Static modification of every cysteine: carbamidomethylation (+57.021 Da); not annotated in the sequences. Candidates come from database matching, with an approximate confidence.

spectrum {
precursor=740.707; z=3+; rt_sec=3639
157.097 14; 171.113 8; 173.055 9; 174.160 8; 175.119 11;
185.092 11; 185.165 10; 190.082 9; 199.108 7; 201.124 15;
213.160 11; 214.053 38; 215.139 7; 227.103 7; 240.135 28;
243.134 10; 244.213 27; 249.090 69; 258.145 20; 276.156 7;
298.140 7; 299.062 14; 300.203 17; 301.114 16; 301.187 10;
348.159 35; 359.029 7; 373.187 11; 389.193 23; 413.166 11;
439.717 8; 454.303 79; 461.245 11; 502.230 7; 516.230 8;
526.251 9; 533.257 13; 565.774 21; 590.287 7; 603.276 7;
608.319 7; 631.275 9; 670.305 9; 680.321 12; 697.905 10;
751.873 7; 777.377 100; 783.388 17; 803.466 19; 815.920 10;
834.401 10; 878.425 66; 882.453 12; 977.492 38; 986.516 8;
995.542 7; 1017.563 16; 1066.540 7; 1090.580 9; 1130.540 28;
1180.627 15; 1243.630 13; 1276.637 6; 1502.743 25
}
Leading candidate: TM[+15.9949]VIEKPEADIVTPFQEEK
Probability: 0.99
Other contenders: none in contention
Modified residues: oxidation on M2 | Matched intensity: 62% | Protein match: WD repeat-containing protein (EHI_006060, C4M2P0) | Protein positions: 318-336 | Order not fixed by the main ion series: T1-M2, P7-E8, A9-D10, Q16-E17, E18-K19
Assigned peaks:
  171.113 int. TP-CO
  185.092 b2-CH4SO
  185.165 int. VI-CO
  199.108 int. TP
  201.124 int. VT
  213.160 int. VI
  215.139 int. IE-CO
  227.103 int. PE
  243.134 int. IE
  249.090 b2
  258.145 y2-H2O
  276.156 y2
  298.140 int. PEA
  348.159 b3
  373.187 int. PFQ
  389.193 y6 2+
  413.166 int. PEAD
  439.717 y7 2+
  461.245 b4
  502.230 int. PFQE
  516.230 y4-NH3
  526.251 int. PEADI
  533.257 y4
  565.774 b10 2+
  590.287 b5
  631.275 int. PFQEE
  680.321 y5
  751.873 y13 2+
  777.377 y6
  815.920 y14 2+
  878.425 y7
  977.492 y8
  986.516 y17 2+
  1066.540 b10-CH4SO
  1090.580 y9
  1130.540 b10
  1243.630 b11
  1276.637 y11
  1502.743 y13

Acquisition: The sample originates from Entamoeba histolytica HM-1:IMSS. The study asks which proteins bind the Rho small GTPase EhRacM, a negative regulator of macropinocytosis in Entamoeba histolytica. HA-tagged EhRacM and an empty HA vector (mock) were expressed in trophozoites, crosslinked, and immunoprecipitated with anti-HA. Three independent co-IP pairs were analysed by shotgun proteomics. Recorded for this sample: strain: HM-1:IMSS; material: trophozoites; genotype: HA-EhRacM overexpression; treatment: DSP crosslinking; medium: BIS medium; extract: anti-HA co-immunoprecipitation eluate. The proteins were cleaved with trypsin. The mass spectrometer used for acquisition was Orbitrap Fusion Lumos.